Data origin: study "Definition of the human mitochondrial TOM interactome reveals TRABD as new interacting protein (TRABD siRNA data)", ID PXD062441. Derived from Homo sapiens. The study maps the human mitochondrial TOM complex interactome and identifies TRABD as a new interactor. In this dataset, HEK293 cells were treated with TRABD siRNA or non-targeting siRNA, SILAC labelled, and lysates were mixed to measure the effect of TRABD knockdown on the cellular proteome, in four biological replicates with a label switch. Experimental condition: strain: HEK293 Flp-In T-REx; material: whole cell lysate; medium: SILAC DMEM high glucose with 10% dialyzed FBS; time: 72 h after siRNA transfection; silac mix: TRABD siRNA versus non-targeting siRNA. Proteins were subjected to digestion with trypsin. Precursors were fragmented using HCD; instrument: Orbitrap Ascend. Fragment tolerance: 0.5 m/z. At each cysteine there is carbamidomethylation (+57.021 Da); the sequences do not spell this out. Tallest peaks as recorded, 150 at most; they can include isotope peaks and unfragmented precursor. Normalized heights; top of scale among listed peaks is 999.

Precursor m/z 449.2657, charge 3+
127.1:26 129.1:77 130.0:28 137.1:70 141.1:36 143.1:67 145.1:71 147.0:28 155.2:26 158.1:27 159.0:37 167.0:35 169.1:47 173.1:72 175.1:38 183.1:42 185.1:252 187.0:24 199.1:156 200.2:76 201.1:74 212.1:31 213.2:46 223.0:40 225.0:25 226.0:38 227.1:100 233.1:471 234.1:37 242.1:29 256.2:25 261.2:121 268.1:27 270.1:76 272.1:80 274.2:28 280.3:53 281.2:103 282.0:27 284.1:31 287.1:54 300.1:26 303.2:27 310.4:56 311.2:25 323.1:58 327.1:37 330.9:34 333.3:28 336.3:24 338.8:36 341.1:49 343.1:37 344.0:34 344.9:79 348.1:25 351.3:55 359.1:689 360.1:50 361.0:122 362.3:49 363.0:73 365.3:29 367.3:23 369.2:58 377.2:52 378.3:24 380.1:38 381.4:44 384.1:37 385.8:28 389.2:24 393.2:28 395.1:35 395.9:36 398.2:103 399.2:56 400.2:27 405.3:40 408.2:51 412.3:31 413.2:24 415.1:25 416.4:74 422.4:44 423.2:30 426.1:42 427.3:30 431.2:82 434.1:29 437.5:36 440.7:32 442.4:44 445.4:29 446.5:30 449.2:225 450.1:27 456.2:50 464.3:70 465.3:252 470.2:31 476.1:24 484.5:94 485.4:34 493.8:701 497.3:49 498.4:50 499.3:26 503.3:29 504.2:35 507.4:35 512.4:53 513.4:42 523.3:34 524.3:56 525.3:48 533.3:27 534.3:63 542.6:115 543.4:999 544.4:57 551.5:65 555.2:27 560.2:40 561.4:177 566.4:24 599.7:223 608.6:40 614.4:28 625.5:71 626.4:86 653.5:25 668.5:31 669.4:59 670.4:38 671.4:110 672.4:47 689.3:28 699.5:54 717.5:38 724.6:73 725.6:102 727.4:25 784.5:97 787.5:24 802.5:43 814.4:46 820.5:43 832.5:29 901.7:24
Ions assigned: y1 +R(+10) = 185.1; y2 +R(+10) = 351.3; y3 +L = 464.3; y4 +P = 561.4; y4^2 = 281.2; y6 +GV = 717.5; y6^2 = 359.1; y7 +D = 832.5; y8^2 +P = 465.3; y9^2 +G = 493.8; y11^2 +LV = 599.7; b2 +FL = 261.2; a2 = 233.1; y10^2 or y4-H2O = 543.4
Candidate: FLVGPDGVPLR(+10)R(+10) - confident
Modified residues: a heavy SILAC label on R11 and a heavy SILAC label on R12
Protein: Glutathione peroxidase 1 (GPX1, P07203)
Protein positions: 167-178
Measured neutral mass: 1344.775 Da